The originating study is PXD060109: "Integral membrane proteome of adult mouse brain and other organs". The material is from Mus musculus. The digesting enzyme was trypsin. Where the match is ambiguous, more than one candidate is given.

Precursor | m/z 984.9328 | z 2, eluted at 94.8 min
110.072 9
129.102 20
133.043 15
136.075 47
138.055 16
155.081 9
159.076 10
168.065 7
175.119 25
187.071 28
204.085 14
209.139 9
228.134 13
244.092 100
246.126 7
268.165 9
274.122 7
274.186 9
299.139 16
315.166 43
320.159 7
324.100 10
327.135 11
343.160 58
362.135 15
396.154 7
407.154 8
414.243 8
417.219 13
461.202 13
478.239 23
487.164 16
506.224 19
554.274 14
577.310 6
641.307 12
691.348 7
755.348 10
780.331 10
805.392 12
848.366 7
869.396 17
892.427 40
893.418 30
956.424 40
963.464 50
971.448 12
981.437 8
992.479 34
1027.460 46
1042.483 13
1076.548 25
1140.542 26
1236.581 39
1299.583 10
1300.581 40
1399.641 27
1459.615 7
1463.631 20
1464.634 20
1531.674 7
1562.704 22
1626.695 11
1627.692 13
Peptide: DAGVYYC[Carbamidomethyl]LASNNYGM[Oxidation]VR (prob. 0.99)
Modifications: carbamidomethylation on C7 and oxidation on M15
Chemical formula: C84H125N23O28S2
Explained intensity: 76%
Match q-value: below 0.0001
Source protein: Contactin-1 (Cntn1, P12960)
Residues: 108-124
Taxon: Mus musculus
Neutral mass: 1967.851 Da
Peaks accounted for: y1+ +R = 175.119 | y2+ +V = 274.186 | y4+ +GM[Oxidation] = 478.239 | y5+ +Y = 641.307 | y6+ +N = 755.348 | y7+ +N = 869.396 | y8+ +S = 956.424 | y9+ +A = 1027.460 | y10+ +L = 1140.542 | y11+ +C[Carbamidomethyl] = 1300.581 | y12+ +Y = 1463.631 | y13+ +Y = 1626.695 | b2+ +DA = 187.071 | b3+ +G = 244.092 | b4+ +V = 343.160 | b5+ +Y = 506.224 | y4-CH4SO+ = 414.243 | y5-CH4SO+ = 577.310 | y6-CH4SO+ = 691.348 | y7-CH4SO+ = 805.392 | y8-CH4SO+ = 892.427 | y9-CH4SO+ = 963.464 | y10-CH4SO+ = 1076.548 | y11-CH4SO+ = 1236.581 | y12-CH4SO+ = 1399.641 | y13-CH4SO+ = 1562.704 | a2+ = 159.076 | a4+ = 315.166 | int. AGV = 228.134 | int. C[Carbamidomethyl]L-CO = 246.126 | int. C[Carbamidomethyl]L = 274.122 | int. YY-CO = 299.139 | int. GVY = 320.159 | int. YC[Carbamidomethyl] = 324.100 | int. YY = 327.135 | int. YYC[Carbamidomethyl] = 487.164 | imm C(cam) = 133.043 | imm Y = 136.075 | y12+ iso1 = 1464.634 | y13+ iso1 = 1627.692